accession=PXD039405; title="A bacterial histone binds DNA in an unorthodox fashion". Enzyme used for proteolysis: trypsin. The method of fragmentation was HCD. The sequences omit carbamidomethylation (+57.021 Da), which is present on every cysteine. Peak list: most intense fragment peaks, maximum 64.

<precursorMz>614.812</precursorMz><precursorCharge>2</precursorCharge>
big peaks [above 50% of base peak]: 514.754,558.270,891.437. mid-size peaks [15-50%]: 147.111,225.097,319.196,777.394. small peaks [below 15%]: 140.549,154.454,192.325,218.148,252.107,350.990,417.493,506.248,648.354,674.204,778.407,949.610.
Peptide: LSHNEVTETAK, 0.99
Bond coverage: 8 of 10; Taxon: Bdellovibrio bacteriovorus
Marked peaks: {"y9++": 514.754, "y10++": 558.270, "y8": 891.437, "y3": 319.196, "int(SH)": 225.097, "y1": 147.111, "y7": 777.394, "b9++": 506.248, "int(HN)": 252.107, "y2": 218.148, "y6": 648.354}